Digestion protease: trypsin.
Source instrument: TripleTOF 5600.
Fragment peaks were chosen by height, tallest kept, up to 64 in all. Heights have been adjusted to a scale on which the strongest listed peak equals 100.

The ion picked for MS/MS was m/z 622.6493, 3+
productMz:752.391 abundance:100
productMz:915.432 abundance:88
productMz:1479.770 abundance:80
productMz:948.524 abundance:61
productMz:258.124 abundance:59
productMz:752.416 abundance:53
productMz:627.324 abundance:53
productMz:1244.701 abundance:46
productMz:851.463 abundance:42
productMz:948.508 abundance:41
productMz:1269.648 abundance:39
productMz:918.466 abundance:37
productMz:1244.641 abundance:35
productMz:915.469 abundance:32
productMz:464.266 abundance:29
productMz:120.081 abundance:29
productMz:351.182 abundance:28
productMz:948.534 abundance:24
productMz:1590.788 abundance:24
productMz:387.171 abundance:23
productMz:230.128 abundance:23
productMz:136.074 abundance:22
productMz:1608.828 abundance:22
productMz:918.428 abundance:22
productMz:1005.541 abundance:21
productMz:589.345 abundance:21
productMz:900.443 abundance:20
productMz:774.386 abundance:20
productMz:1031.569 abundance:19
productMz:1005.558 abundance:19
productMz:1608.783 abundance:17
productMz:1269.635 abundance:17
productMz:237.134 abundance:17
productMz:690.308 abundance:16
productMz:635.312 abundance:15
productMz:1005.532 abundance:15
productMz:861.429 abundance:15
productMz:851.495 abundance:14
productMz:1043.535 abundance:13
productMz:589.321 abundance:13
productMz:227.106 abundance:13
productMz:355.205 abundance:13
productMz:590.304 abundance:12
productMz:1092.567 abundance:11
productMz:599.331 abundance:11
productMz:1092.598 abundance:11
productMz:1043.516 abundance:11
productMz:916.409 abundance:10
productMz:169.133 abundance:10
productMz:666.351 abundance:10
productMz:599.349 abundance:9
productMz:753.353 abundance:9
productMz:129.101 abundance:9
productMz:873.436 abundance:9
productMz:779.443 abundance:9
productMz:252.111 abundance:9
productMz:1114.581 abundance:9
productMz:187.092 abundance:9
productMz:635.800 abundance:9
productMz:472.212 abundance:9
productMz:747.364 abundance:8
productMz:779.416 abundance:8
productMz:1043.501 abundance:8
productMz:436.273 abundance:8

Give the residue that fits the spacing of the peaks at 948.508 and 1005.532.
The step is 57.024; glycine (G) has residue mass 57.021 and matches it.

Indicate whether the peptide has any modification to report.
No, nothing to report.

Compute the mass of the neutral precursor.
M = (m/z − 1.00728) × 3 = 1864.926 Da.

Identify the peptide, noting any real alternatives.
#1 VHNLYFSGPVYNNTIK: 0.90

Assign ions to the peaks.
120.081 = F immonium, 129.101 = y1-H2O+, 136.074 = Y immonium, 237.134 = b2+, 351.182 = b3+, 464.266 = b4+, 589.321 = y5+, 599.331 = a5+, 627.324 = b5+, 752.391 = y6+, 753.353 = b13++, 774.386 = b6+, 851.463 = y7+, 861.429 = b7+, 900.443 = b8-H2O+, 948.508 = y8+, 1005.532 = y9+, 1092.567 = y10+, 1114.581 = b10+

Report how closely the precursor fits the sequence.
Using the theoretical m/z of 622.6563, one obtains an error of -11.3 ppm.

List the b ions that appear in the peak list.
b2, b3, b4, b5, b6, b7, b10 and b13.

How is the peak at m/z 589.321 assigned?
m/z 589.321: y5+, the last 5 residues (NNTIK), charge 1+.

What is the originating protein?
Phosphatidylserine synthase (A0AAF5DIB3), residues 108 to 123 (shared; other genes: 2).